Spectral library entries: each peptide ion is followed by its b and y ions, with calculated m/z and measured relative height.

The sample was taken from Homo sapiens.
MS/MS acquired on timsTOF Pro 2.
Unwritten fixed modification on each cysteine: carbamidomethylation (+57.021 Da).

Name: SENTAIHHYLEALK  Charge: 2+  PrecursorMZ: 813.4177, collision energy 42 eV
331.234|1.00 [y3]
460.277|0.75 [y4]
503.210|0.65 [b5]
573.361|0.58 [y5]
616.294|0.50 [b6]
736.424|0.39 [y6]
753.353|0.51 [b7]
873.483|0.35 [y7]
890.411|0.49 [b8]
1010.542|0.96 [y8]
1123.626|0.63 [y9]
1295.601|0.69 [b11]

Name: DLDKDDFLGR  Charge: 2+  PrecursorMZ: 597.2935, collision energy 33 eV
344.145|0.24 [b3]
345.224|0.26 [y3]
472.240|0.19 [b4]
492.293|0.49 [y4]
587.267|0.28 [b5]
607.320|0.39 [y5]
702.294|0.20 [b6]
722.347|1.00 [y6]
849.362|0.10 [b7]
850.442|0.30 [y7]
965.469|0.33 [y8]
1019.468|0.25 [b9]

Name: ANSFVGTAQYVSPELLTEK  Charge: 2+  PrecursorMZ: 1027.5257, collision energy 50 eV
273.119|0.58 [b3]
377.203|0.64 [y3]
420.188|1.00 [b4]
490.287|0.33 [y4]
519.256|0.22 [b5]
576.278|0.25 [b6]
603.371|0.35 [y5]
748.362|0.70 [b8]
829.467|0.57 [y7]
876.421|0.80 [b9]
916.499|0.93 [y8]
1015.567|0.30 [y9]
1039.484|0.37 [b10]
1138.553|0.15 [b11]
1178.630|0.83 [y10]
1306.689|0.32 [y11]
1377.726|0.37 [y12]
1535.795|0.62 [y14]

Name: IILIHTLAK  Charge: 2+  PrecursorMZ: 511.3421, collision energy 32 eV
331.234|0.52 [y3]
432.282|0.43 [y4]
569.341|0.93 [y5]
682.425|0.51 [y6]
795.509|1.00 [y7]
908.593|0.25 [y8]